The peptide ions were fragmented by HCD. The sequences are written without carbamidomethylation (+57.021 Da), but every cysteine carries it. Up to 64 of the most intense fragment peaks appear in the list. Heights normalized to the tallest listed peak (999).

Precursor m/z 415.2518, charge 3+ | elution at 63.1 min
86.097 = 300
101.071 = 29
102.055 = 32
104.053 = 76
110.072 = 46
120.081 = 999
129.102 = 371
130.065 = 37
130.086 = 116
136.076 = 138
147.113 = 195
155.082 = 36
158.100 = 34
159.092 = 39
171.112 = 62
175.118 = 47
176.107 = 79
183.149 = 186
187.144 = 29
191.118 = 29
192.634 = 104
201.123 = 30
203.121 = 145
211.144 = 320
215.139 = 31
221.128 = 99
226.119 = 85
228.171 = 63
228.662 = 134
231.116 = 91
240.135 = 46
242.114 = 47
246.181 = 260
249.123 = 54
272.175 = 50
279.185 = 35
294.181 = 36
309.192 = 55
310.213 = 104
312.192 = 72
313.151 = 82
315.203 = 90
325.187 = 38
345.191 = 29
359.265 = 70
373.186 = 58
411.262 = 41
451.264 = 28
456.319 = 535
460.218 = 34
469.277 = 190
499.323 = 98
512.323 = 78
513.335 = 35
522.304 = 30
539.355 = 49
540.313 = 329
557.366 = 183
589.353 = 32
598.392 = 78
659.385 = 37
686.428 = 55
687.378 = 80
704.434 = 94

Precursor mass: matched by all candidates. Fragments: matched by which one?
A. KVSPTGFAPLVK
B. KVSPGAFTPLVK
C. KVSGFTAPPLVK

Choice B, KVSPGAFTPLVK. Matching b and y ions: 7 for A, 13 for B and 7 for C.

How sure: 99%
What each peak is: imm. F at 120.081 | y4 at 456.319 | y1-18 at 129.102 | b6 at 540.313 | b2-17 at 211.144 | imm. L/I at 86.097 | y2 at 246.181 | y1 at 147.113 | b5 at 469.277 | y5 at 557.366 | y4^2 at 228.662 | y1-17 at 130.086 | int PLV at 310.213 | int FT-28 at 221.128 | y6 at 704.434 | b3 at 315.203 | int PGA at 226.119 | int SPGA at 313.151 | b7 at 687.378 | int TPL at 312.192 | y3 at 359.265 | b2 at 228.171 | int PGAF at 373.186 | y6-18 at 686.428 | int FT at 249.123 | y5-18 at 539.355 | int SPG at 242.114 | int TPLV at 411.262 | a7 at 659.385 | int PG at 155.082 | int TPL-18 at 294.181 | y5^2 at 279.185 | b6-18 at 522.304 | b5-18 at 451.264